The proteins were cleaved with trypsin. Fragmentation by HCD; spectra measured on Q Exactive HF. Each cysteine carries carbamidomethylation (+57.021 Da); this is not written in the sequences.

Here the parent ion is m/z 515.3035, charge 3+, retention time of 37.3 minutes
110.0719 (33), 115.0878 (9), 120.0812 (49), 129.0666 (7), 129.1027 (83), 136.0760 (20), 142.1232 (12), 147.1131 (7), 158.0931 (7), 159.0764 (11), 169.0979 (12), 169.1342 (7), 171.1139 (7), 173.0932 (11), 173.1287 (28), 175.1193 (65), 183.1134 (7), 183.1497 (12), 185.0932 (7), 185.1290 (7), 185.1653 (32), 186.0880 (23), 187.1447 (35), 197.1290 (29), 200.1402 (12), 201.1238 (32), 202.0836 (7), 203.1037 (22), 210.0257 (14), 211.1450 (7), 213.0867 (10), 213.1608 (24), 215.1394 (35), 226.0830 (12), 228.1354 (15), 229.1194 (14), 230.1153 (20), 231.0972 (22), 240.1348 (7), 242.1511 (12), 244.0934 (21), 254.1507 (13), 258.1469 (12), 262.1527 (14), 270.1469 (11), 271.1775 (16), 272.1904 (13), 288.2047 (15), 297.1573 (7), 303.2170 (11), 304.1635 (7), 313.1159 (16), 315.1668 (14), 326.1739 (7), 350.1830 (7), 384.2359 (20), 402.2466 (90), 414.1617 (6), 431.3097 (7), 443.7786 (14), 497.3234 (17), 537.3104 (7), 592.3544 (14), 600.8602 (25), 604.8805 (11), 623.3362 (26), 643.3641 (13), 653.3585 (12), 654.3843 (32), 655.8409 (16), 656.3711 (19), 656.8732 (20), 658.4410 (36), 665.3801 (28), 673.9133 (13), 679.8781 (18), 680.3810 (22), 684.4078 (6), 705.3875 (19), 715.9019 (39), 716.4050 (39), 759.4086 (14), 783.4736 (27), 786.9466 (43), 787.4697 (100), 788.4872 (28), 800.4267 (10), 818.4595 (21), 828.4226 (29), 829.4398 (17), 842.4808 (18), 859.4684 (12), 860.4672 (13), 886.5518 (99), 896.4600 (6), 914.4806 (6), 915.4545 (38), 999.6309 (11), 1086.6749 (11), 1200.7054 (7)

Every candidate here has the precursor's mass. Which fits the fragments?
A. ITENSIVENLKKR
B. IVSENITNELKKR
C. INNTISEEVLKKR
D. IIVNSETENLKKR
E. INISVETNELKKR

Chosen: A (ITENSIVENLKKR).

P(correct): 0.90
Fragment ions: 787.47 y6; 886.55 y7; 175.12 y1; 716.41 y12++ isotope; 715.90 y12++; 658.44 y5; 187.14 a2; 215.14 b2; 197.13 b2-H2O; 665.38 y11++; 600.86 y10++; 656.87 y11-NH3++; 656.37 y11-H2O++; 443.78 y7++; 592.35 y10-NH3++; 315.17 int(NSI); 999.63 y8; 303.22 y2; 1086.67 y9; 297.16 int(NSI-H2O); 326.17 b3-H2O; 158.09 y1-NH3; 431.31 y3; 1200.71 y10